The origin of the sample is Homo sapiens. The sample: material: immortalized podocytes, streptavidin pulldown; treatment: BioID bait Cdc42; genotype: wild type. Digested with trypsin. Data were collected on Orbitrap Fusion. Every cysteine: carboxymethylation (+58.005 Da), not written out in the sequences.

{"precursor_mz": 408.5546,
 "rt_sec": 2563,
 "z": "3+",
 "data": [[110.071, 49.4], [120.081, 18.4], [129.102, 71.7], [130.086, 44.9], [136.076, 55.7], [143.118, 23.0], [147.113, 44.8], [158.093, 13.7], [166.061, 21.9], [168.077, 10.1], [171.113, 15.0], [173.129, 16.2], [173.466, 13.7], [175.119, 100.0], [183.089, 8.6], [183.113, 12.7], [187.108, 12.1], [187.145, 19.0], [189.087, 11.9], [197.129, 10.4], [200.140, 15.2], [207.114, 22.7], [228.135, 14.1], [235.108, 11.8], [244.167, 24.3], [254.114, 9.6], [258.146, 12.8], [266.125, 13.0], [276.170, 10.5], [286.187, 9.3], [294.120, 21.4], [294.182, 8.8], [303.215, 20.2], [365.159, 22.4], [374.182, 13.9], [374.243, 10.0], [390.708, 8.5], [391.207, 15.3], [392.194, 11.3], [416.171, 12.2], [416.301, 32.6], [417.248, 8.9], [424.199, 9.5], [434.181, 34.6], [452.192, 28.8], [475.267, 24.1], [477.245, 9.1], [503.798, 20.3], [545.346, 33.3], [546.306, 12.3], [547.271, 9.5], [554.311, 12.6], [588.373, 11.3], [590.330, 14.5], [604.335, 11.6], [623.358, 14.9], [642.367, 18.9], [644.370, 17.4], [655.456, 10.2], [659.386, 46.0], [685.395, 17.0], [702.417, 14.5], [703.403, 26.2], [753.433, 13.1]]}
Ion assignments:
110.071  H immonium
158.093  y1-NH3
166.061  b1
175.119  y1
200.140  y3-NH3++
266.125  a2
286.187  y2-NH3
294.120  b2
303.215  y2
365.159  b3
416.301  y3
424.199  a4
434.181  b4-H2O
452.192  b4
545.346  y4
547.271  b5-H2O
642.367  y5-NH3
659.386  y5
Proposed peptide: [Formyl]-HQASINELKR
Estimated probability: 0.90
PTMs: formylation on the N-terminus
Elemental formula: C51H86N18O17
Theoretical neutral mass: 1222.6418 Da
Source protein: Band 4.1-like protein 1 (EPB41L1, Q9H4G0)
Residues: 507-516
Order taken from the database: none